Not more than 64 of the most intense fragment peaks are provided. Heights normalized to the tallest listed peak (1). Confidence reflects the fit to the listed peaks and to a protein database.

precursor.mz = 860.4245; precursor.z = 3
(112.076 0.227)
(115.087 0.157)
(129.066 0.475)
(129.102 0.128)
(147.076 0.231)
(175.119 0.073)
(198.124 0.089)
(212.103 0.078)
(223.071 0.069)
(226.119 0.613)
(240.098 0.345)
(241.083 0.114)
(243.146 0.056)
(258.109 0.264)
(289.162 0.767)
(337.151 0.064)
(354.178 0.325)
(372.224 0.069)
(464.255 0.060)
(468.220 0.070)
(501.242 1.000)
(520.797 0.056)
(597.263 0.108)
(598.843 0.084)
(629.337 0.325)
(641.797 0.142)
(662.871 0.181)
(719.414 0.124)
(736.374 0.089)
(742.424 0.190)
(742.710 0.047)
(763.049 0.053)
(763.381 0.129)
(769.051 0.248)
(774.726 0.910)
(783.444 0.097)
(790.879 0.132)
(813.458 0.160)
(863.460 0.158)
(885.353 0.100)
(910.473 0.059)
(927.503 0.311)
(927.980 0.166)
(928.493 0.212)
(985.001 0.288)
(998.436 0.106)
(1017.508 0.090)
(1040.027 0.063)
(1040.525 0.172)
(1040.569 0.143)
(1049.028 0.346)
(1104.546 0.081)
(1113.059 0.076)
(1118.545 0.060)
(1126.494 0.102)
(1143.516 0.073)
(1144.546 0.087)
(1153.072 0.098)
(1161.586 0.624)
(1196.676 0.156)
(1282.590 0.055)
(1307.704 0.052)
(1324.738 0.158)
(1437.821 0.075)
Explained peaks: 175.119 -> y1 +R | 289.162 -> y2 +N | 501.242 -> y4 +PD | 629.337 -> y5 +K | 742.424 -> y6 +L | 813.458 -> y7 +A | 927.503 -> y8 +N | 464.255 -> y8++ | 1040.569 -> y9 +L | 520.797 -> y9++ | 1196.676 -> y10 +R | 598.843 -> y10++ | 1324.738 -> y11 +Q | 662.871 -> y11++ | 1437.821 -> y12 +I | 719.414 -> y12++ | 783.444 -> y13++ +Q | 863.460 -> y14++ +C(cam) | 927.980 -> y15++ +E | 985.001 -> y16++ +N | 1049.028 -> y17++ +Q | 1113.059 -> y18++ +Q | 1161.586 -> y19++ +P | 774.726 -> y19+++ | 258.109 -> b2 +EQ | 1040.027 -> b17++ | 910.473 -> y8-NH3 | 1307.704 -> y11-NH3 | 1040.525 -> y17-NH3++ | 1104.546 -> y18-NH3++ | 1153.072 -> y19-NH3++ | 240.098 -> b2-H2O | 241.083 -> b2-NH3 | 337.151 -> b3-H2O | 198.124 -> internal QP-CO | 226.119 -> internal QP | 354.178 -> internal QPQ | 468.220 -> internal PQQN | 597.263 -> internal PQQNE
Peptide: EQPQQNEC(cam)QIQRLNALKPDNR
Est. probability: 99%
Molecular formula: C105H175N37O37S
Monoisotopic mass: 2578.2670 Da
Error: -6.0 ppm
Intensity explained: 74%
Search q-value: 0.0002

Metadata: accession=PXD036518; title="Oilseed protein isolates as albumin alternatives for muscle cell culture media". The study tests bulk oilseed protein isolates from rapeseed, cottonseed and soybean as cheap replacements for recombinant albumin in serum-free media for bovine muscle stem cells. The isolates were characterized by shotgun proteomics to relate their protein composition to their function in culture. Experimental condition: organism: Glycine max; material: soybean protein isolate; extract: alkaline extraction, acid precipitation, soluble at pH 7.2, ultrafiltration 3 kDa. Proteins were cut into peptides with trypsin. Precursors were fragmented using HCD; instrument: Orbitrap Exploris 480.